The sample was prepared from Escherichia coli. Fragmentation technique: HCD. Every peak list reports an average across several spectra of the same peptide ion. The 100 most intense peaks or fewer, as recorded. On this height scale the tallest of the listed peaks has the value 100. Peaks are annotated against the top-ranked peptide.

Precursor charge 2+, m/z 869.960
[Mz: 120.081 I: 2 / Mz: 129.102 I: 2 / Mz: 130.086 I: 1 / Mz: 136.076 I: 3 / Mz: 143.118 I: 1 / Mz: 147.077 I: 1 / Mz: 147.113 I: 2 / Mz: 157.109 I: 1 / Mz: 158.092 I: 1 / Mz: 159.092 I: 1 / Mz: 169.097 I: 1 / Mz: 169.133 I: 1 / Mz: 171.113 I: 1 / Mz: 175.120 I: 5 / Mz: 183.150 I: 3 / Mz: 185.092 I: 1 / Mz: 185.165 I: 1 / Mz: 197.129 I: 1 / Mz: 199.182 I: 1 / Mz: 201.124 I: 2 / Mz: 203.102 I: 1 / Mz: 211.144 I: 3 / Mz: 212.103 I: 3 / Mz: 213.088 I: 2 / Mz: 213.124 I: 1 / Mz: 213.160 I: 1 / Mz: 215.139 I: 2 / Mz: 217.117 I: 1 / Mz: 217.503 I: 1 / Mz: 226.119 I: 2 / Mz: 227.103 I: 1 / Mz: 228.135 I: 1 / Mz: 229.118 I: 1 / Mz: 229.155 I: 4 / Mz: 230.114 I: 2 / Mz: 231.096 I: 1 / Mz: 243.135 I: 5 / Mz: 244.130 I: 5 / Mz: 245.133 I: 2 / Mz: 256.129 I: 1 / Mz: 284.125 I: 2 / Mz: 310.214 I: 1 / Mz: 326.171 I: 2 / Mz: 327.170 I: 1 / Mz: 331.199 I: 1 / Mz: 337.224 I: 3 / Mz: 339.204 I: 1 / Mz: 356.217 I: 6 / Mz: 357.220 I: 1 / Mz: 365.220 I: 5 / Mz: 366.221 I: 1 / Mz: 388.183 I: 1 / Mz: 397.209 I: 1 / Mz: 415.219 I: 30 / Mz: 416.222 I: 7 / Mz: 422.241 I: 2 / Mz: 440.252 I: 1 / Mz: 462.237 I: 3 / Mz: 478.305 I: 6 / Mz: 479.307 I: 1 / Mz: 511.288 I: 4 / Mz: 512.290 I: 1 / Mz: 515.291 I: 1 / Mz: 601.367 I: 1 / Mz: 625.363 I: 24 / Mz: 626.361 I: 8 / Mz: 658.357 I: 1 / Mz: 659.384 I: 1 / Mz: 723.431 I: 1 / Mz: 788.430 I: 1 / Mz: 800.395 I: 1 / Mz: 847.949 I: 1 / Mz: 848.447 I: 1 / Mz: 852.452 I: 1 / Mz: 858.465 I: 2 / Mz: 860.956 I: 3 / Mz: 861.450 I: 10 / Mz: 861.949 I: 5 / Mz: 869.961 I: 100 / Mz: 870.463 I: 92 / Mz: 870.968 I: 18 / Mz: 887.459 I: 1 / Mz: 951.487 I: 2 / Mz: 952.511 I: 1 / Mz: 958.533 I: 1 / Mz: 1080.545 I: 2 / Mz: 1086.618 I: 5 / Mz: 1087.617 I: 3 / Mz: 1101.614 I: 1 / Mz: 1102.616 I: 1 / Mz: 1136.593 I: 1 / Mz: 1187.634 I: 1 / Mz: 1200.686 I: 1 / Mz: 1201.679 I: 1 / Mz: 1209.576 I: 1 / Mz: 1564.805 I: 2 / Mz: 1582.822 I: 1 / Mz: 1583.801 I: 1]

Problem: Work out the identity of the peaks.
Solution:
120.081  Imm-F
157.109  y1-H2O+
158.092  y1-NH3+
175.120  y1+
388.183  y3-NH3+
515.291  b9++
659.384  b5+
788.430  b6+
860.956  p-H2O++
861.450  p-NH3++
861.949  p-NH3++ isotope
869.961  p++
870.463  p++ isotope
870.968  p++ 2nd isotope
951.487  y9+
958.533  b8+
1080.545  y10+
1187.634  b11+
1209.576  y11+
1564.805  b14+
1582.822  y14+
1583.801  y14+ isotope

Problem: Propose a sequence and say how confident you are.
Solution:
  RFIIEEGIASAFTER | confident

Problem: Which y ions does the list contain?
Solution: y1, y9, y10, y11 and y14.

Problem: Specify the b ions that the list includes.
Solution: b5, b6, b8, b9, b11 and b14.